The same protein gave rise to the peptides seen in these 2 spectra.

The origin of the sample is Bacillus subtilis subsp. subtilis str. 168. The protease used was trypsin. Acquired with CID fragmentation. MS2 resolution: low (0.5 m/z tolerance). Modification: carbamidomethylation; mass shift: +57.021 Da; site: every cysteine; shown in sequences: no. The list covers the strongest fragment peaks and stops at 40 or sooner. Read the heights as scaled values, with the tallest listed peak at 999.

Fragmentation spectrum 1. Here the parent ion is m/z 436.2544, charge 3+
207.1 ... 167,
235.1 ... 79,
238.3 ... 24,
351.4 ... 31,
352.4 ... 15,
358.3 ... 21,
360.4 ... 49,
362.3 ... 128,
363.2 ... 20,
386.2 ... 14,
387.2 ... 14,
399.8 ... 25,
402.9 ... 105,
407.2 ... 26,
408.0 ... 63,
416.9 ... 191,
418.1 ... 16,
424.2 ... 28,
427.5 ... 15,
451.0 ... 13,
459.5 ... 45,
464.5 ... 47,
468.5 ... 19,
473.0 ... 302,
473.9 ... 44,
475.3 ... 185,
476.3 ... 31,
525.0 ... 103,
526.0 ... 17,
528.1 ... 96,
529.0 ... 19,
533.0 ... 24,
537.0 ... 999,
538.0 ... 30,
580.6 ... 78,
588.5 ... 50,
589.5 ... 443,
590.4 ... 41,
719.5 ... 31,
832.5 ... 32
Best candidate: SFQSRLLLGTGK (0.99)
Peak annotations:
207.1 ... 167 a2+,
235.1 ... 79 b2+,
238.3 ... 24 y5++,
351.4 ... 31 n/a,
352.4 ... 15 n/a,
358.3 ... 21 n/a,
360.4 ... 49 b6++,
362.3 ... 128 y4+,
363.2 ... 20 n/a,
386.2 ... 14 n/a,
387.2 ... 14 n/a,
399.8 ... 25 n/a,
402.9 ... 105 n/a,
407.2 ... 26 n/a,
408.0 ... 63 n/a,
416.9 ... 191 b7++,
418.1 ... 16 n/a,
424.2 ... 28 n/a,
427.5 ... 15 n/a,
451.0 ... 13 n/a,
459.5 ... 45 n/a,
464.5 ... 47 n/a,
468.5 ... 19 n/a,
473.0 ... 302 y9++,
473.9 ... 44 n/a,
475.3 ... 185 y5+,
476.3 ... 31 y5+ isotope,
525.0 ... 103 n/a,
526.0 ... 17 n/a,
528.1 ... 96 y10-H2O++,
529.0 ... 19 n/a,
533.0 ... 24 n/a,
537.0 ... 999 y10++,
538.0 ... 30 n/a,
580.6 ... 78 n/a,
588.5 ... 50 y6+,
589.5 ... 443 n/a,
590.4 ... 41 n/a,
719.5 ... 31 b6+,
832.5 ... 32 b7+

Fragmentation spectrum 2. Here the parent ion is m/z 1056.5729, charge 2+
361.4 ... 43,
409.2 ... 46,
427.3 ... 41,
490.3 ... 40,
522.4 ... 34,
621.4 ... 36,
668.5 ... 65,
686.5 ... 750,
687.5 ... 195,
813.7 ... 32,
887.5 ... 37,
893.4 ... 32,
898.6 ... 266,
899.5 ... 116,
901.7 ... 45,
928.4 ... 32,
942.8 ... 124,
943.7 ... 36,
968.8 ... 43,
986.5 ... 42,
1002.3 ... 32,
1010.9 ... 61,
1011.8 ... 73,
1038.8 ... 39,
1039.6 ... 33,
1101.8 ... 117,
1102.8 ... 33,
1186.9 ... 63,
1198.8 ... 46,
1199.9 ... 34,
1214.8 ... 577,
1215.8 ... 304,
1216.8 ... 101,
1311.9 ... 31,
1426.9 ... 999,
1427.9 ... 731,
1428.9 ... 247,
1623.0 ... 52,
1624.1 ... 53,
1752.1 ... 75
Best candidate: VEVIGCSRSLLPDPVETLK (0.99)
Peak annotations:
361.4 ... 43 y3+,
409.2 ... 46 n/a,
427.3 ... 41 n/a,
490.3 ... 40 y4+,
522.4 ... 34 n/a,
621.4 ... 36 n/a,
668.5 ... 65 y6-H2O+,
686.5 ... 750 y6+,
687.5 ... 195 y6+ isotope,
813.7 ... 32 n/a,
887.5 ... 37 n/a,
893.4 ... 32 y16++,
898.6 ... 266 y8+,
899.5 ... 116 y8+ isotope,
901.7 ... 45 b8+,
928.4 ... 32 n/a,
942.8 ... 124 y17++,
943.7 ... 36 n/a,
968.8 ... 43 n/a,
986.5 ... 42 n/a,
1002.3 ... 32 n/a,
1010.9 ... 61 n/a,
1011.8 ... 73 y9+,
1038.8 ... 39 n/a,
1039.6 ... 33 n/a,
1101.8 ... 117 b10+,
1102.8 ... 33 b10+ isotope,
1186.9 ... 63 a11+,
1198.8 ... 46 n/a,
1199.9 ... 34 n/a,
1214.8 ... 577 b11+,
1215.8 ... 304 b11+ isotope,
1216.8 ... 101 n/a,
1311.9 ... 31 b12+,
1426.9 ... 999 b13+,
1427.9 ... 731 b13+ isotope,
1428.9 ... 247 n/a,
1623.0 ... 52 b15+,
1624.1 ... 53 b15+ isotope,
1752.1 ... 75 b16+

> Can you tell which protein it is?
Thiazole synthase (thiG, O31618).

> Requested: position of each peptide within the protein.
SFQSRLLLGTGK (10-21), VEVIGCSRSLLPDPVETLK (99-117).

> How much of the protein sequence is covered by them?
Out of 256 residues, 31; that is 12%.